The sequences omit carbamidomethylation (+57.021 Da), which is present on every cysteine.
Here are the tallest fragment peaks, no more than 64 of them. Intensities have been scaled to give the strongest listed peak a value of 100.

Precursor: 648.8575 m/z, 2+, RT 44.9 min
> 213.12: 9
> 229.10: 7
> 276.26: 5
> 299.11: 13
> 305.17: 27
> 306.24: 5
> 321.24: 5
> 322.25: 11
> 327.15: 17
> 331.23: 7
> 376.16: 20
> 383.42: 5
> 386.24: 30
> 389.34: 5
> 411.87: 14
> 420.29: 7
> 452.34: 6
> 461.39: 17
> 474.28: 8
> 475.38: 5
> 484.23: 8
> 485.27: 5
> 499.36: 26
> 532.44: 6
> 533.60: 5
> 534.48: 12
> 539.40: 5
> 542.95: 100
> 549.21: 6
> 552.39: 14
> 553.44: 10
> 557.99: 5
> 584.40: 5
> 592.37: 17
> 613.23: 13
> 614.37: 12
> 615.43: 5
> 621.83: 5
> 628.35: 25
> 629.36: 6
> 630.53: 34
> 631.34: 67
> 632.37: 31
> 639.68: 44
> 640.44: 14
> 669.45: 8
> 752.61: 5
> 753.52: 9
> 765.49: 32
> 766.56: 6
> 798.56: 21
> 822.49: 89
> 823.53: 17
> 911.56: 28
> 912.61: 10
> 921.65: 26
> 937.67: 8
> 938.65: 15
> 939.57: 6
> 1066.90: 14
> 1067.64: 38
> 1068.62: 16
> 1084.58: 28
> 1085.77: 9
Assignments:
* 386.24 = y3 +PNR
* 499.36 = y4 +L
* 628.35 = y5 +E
* 765.49 = y6 +H
* 383.42 = y6 2+
* 822.49 = y7 +G
* 411.87 = y7 2+
* 921.65 = y8 +V
* 461.39 = y8 2+
* 1084.58 = y9 +Y
* 542.95 = y9 2+
* 592.37 = y10 2+ +V
* 213.12 = b2 +IV
* 376.16 = b3 +Y
* 475.38 = b4 +V
* 532.44 = b5 +G
* 669.45 = b6 +H
* 798.56 = b7 +E
* 911.56 = b8 +L
* 452.34 = y8-H2O 2+
* 639.68 = parent-H2O 2+
* 629.36 = y5 isotope
* 766.56 = y6 isotope
* 823.53 = y7 isotope
* 912.61 = b8 isotope
* 1085.77 = y9 isotope
Shortlist:
1. IVYVGHELPNR (99%)
PTMs: none
Formula: C59H93N17O16
Matched intensity: 56%
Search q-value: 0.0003
From protein: Putative adenine deaminase YerA (yerA, O34909)
Protein positions: 55-65
Protein's organism: Bacillus subtilis
Observed mass: 1295.700 Da
Residues whose order the peaks leave open: P9-R11

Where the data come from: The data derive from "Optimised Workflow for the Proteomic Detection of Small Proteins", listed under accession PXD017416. The sample originates from Bacillus subtilis subsp. subtilis str. 168. The sample: strain: 168 trp+; material: cells; extract: trypsin digest; method: LTQ Orbitrap Elite, CID. The digestion used trypsin. Ion dissociation was performed by CID. The fragment scans are low resolution (about ±0.5 m/z).